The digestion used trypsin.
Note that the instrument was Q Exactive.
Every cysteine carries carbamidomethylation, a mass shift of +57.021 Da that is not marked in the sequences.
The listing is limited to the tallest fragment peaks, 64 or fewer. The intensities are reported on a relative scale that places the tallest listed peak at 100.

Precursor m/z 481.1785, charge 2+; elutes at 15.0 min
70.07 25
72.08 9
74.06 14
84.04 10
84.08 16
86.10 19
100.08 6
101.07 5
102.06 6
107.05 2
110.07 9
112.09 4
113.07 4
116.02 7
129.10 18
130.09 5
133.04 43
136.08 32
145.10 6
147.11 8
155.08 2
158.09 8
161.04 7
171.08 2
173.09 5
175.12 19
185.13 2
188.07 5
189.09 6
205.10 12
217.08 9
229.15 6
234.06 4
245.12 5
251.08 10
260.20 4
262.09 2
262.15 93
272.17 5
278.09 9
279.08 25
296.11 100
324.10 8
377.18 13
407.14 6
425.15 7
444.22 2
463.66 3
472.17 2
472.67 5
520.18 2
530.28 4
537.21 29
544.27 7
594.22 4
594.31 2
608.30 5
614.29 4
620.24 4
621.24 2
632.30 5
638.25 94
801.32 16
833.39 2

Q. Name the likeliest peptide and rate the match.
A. CYTCDSR (confidence 0.99)

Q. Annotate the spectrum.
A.
  74.06 Imm-T
  112.09 Imm-R-NH3
  133.04 a_1
  136.08 Imm-Y
  158.09 y_1-NH3
  175.12 y_1
  245.12 y_2-NH3
  262.09 TC internal
  262.15 y_2
  296.11 a_2
  324.10 b_2
  377.18 y_3
  407.14 b_3-H2O
  425.15 b_3
  472.17 precursor-H2O^2
  472.67 precursor-NH3^2
  520.18 y_4-NH3
  537.21 y_4
  620.24 y_5-H2O
  638.25 y_5
  801.32 y_6

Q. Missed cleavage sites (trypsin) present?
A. No missed sites.

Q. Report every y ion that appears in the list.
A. y1, y2, y3, y4, y5 and y6.

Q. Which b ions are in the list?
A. b2 and b3.